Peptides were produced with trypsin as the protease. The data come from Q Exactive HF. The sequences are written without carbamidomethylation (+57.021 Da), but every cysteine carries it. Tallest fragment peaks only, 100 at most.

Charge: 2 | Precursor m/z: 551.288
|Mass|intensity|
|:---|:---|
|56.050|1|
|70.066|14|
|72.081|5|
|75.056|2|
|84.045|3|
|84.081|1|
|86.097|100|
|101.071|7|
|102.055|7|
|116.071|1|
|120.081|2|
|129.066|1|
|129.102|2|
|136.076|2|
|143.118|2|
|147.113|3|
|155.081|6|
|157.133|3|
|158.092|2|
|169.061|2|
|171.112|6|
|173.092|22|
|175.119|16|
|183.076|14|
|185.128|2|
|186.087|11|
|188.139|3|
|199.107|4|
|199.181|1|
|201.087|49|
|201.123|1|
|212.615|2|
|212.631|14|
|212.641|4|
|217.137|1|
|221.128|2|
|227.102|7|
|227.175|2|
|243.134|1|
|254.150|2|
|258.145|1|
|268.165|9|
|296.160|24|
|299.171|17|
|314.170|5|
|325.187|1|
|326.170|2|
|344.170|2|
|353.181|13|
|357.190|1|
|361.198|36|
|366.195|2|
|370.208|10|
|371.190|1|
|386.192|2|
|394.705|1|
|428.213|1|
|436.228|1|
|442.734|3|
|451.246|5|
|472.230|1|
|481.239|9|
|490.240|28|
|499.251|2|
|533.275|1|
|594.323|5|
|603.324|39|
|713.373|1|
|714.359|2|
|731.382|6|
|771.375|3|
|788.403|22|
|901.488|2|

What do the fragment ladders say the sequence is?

Precursor m/z 551.288, charge 2+, neutral mass 1100.561 Da.

Stepping through the y ions from the C-terminus, beginning from water plus a proton (19.018):
y1 175.119: +156.101 = R
y2 361.198: +186.079 = W
y3 490.240: +129.042 = E
y4 603.324: +113.084 = L/I
y5 731.382: +128.058 = Q
y6 788.403: +57.021 = G
y7 901.488: +113.085 = L/I
Whole peptide (MH+) minus the last y ion: 200.08 = a gap that fits A + E (order open)

In the b series, reading runs from the N-terminus and begins at a proton (1.007):
b2 201.087: +200.080 = a gap that fits A + E (order open)
b3 314.170: +113.083 = L/I
b4 371.190: +57.020 = G
b5 499.251: +128.061 = Q

Result: <200.080>LGQLEWR, incomplete where a mass is shown. L is written for L/I.

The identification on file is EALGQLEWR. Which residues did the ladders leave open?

200.080 Da is EA, whose residues add up to 200.080.
The peptide's calculated mass is 1100.561 Da.

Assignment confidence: 0.99
Peak labels: {"175.119": "y(1)+", "361.198": "y(2)+", "490.240": "y(3)+", "603.324": "y(4)+", "731.382": "y(5)+", "366.195": "y(5)++", "788.403": "y(6)+", "394.705": "y(6)++", "901.488": "y(7)+", "451.246": "y(7)++", "201.087": "b(2)+", "314.170": "b(3)+", "371.190": "b(4)+", "499.251": "b(5)+", "158.092": "y(1)-NH3+", "344.170": "y(2)-NH3+", "472.230": "y(3)-H2O+", "713.373": "y(5)-H2O+", "714.359": "y(5)-NH3+", "357.190": "y(5)-H2O++", "771.375": "y(6)-NH3+", "386.192": "y(6)-NH3++", "442.734": "y(7)-NH3++", "183.076": "b(2)-H2O+", "296.160": "b(3)-H2O+", "353.181": "b(4)-H2O+", "481.239": "b(5)-H2O+", "594.323": "b(6)-H2O+", "102.055": "a(1)+", "173.092": "a(2)+", "143.118": "int LG-CO", "157.133": "int AL-CO", "171.112": "int LG", "185.128": "int AL", "186.087": "int GQ", "243.134": "int LE", "299.171": "int LGQ", "370.208": "int ALGQ", "428.213": "int GQLE", "84.045": "imm. E-H2O", "86.097": "imm. L/I", "101.071": "imm. Q"}